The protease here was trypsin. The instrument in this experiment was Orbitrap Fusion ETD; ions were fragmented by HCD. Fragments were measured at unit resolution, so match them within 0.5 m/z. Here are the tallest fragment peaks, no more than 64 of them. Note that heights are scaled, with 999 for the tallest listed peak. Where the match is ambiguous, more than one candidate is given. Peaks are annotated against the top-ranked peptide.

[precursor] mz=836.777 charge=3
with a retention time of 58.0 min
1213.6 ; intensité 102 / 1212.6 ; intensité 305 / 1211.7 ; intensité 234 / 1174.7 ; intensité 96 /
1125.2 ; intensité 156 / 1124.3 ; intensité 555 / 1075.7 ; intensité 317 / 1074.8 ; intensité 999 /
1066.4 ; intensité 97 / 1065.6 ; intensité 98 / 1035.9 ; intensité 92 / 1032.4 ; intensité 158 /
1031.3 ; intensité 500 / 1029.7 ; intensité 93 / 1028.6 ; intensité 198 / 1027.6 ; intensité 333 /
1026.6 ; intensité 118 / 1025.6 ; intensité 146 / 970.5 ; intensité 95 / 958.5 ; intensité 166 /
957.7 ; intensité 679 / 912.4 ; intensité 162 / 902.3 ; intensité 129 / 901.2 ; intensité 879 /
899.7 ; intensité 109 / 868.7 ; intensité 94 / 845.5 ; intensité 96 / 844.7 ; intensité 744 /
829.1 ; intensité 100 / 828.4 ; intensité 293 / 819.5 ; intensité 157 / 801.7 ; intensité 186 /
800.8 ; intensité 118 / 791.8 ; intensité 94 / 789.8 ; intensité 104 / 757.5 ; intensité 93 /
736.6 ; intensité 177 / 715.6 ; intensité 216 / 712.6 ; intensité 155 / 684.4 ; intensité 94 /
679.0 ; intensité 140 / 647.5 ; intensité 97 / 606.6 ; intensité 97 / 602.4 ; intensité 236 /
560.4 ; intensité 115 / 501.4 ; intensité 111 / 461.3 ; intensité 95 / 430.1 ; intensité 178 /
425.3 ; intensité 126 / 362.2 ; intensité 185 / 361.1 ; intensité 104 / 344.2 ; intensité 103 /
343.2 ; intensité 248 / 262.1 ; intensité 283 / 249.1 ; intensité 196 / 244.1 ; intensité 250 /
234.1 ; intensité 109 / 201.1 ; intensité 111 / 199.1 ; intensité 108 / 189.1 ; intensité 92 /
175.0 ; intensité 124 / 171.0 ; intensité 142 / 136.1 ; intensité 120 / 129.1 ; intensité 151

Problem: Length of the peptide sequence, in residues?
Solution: It contains 25 residues.

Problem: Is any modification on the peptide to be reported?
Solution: Yes. To be listed: carbamidomethylation on C1.

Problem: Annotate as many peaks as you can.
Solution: 175.0 -> y1 +R, 501.4 -> y5, 602.4 -> y6 +T, 715.6 -> y7 +I, 828.4 -> y8 +L, 899.7 -> y9 +A, 970.5 -> y10 +A, 1027.6 -> y11 +G, 1212.6 -> y13 +GK, 679.0 -> y15^2 +GS, 736.6 -> y16^2 +D, 800.8 -> y17^2 +E, 844.7 -> y18^2 +S, 901.2 -> y19^2 +L, 957.7 -> y20^2 +L, 1031.3 -> y21^2 +F, 1074.8 -> y22^2 +S, 1124.3 -> y23^2 +V, 1174.7 -> y24^2 +T, 262.1 -> b2 +C(+57.02)T, 361.1 -> b3 +V, 244.1 -> b2-H2O, 343.2 -> b3-H2O, 234.1 -> a2, 430.1 -> y4 or b4-H2O, 1028.6 -> y11 13C, 1213.6 -> y13 13C

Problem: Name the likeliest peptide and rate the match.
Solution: C(+57.02)TVSFLLSEDGSGKGAALITAVGVR (high)

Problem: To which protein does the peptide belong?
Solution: Hexokinase-1 (Hk1, P17710), residues 942 to 966.

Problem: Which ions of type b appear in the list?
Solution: b2 and b3.

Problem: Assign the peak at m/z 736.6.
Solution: m/z 736.6 is identified as y16^2, representing the last 16 residues (DGSGKGAALITAVGVR), charge 2+.